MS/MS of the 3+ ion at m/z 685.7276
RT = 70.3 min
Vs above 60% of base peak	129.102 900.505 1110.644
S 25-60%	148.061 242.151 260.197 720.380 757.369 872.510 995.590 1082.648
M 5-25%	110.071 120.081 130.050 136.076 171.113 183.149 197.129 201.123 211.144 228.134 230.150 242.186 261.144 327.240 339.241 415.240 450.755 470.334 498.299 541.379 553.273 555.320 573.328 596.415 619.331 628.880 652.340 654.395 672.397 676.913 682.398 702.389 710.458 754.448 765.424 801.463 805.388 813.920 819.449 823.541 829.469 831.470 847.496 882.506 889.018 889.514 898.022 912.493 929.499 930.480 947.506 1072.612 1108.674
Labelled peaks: 148.061 y1 +E | 261.144 y2 +I | 619.331 y5 +KET | 720.380 y6 +T | 819.449 y7 +V | 947.506 y8 +Q | 171.113 b2 +IG | 242.151 b3 +A | 596.415 b6 +LKL | 710.458 b7 +N | 823.541 b8 +I | 995.590 b10 +GD | 498.299 b10++ | 1108.674 b11 +L | 847.496 b16++ | 898.022 b17++ +T | 130.050 y1-H2O | 929.499 y8-H2O | 930.480 y8-NH3 | 889.018 b17-H2O++ | 889.514 b17-NH3++
Putative IDs:
* IGALKLNIGDLQVTKETIE - almost certain, 99%
Calculated mass: 2054.1623 Da
Precursor error: -0.7 ppm
Cleavages seen: 13 of 18
Neutral mass: 2054.161 Da
Residues whose order the peaks leave open: I1-G2, L4-L6, G9-D10, K15-E16

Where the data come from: Species in the dataset: Escherichia coli and Homo sapiens. The peptides were not produced by a protease digestion step. Run on Orbitrap Exploris 480, fragmented with HCD.